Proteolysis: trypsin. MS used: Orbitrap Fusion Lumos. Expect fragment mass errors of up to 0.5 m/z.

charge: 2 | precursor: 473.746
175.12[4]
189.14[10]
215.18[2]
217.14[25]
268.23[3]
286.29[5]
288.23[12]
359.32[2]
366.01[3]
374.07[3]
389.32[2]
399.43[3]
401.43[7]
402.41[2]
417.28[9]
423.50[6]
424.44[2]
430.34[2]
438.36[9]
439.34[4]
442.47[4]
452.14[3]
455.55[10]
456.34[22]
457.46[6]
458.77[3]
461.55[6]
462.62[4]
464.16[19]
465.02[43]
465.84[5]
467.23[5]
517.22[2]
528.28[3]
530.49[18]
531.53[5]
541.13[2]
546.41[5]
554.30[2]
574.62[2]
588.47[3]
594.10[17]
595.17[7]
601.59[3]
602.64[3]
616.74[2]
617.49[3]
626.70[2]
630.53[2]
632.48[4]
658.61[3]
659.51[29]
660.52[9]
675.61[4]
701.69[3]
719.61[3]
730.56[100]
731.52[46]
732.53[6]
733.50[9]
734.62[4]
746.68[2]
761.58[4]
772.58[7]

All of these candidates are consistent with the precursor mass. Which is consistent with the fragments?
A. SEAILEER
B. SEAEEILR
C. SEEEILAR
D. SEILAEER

SEAEEILR, candidate B. Count the b and y ions that match: 10 for A, 12 for B, 10 for C and 7 for D.

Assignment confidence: 0.99
Annotation: a2 (189.14); b2 (217.14); b3 (288.23); a4 (389.32); y3 (401.43); y3 M+1 (402.41); b4 (417.28); parent-H2O^2+ (465.02); b5-H2O (528.28); y4 (530.49); y4 M+1 (531.53); b5 (546.41); y5 (659.51); y5 M+1 (660.52); y6 (730.56); y6 M+1 (731.52); b7 (772.58)